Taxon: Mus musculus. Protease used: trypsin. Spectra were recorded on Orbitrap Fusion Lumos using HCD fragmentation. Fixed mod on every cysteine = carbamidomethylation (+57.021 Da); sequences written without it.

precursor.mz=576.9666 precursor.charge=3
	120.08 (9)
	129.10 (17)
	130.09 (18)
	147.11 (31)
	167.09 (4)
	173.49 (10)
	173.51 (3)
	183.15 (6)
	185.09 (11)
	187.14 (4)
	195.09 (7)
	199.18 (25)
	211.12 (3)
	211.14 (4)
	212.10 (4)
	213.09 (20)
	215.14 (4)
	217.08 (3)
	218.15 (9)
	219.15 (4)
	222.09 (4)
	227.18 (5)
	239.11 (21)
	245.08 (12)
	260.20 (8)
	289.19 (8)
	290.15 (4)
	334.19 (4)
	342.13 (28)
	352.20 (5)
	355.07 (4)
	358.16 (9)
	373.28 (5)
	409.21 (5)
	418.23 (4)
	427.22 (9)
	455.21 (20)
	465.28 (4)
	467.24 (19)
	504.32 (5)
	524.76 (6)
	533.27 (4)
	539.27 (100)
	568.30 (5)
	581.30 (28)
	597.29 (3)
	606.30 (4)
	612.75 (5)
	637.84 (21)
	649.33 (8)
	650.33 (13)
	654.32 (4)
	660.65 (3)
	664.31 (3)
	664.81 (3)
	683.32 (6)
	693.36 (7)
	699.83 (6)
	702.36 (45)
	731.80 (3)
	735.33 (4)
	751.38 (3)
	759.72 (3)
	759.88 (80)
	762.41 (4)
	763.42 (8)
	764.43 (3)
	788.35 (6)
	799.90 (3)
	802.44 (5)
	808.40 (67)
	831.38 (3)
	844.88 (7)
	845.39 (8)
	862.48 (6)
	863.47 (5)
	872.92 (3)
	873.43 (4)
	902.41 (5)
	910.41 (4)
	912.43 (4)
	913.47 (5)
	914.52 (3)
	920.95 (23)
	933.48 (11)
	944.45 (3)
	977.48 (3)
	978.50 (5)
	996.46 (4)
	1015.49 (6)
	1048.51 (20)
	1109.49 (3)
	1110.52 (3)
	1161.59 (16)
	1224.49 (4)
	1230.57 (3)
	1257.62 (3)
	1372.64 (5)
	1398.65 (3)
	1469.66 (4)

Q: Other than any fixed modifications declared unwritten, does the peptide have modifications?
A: No.

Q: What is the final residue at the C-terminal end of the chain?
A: Lysine, symbol K.

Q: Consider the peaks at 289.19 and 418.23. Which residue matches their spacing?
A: Here the gap is 129.04, a match for glutamate (E) with its residue mass of 129.04.

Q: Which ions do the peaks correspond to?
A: y1+ = 147.11 | y2+ = 218.15 | y3+ = 289.19 | y4+ = 418.23 | y7+ = 802.44 | y8+ = 933.48 | y8++ = 467.24 | y9+ = 1048.51 | y9++ = 524.76 | y10+ = 1161.59 | y10++ = 581.30 | y11++ = 637.84 | y12++ = 702.36 | y13++ = 759.88 | y14++ = 808.40 | y14+++ = 539.27 | b2+ = 211.14 | b4+ = 455.21 | b5+ = 568.30 | y1-H2O+ = 129.10 | y1-NH3+ = 130.09 | y12-H2O++ = 693.36 | a2+ = 183.15 | a4+ = 427.22 | int PD-CO = 185.09 | int II-CO = 199.18 | int PD = 213.09 | int DE-CO = 217.08 | int II = 227.18 | int DE = 245.08 | int PDE = 342.13 | int DEI = 358.16 | int PDEIID = 683.32

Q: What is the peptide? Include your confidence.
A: IPDEIIDMVREEAAK
Match confidence: secure, 99%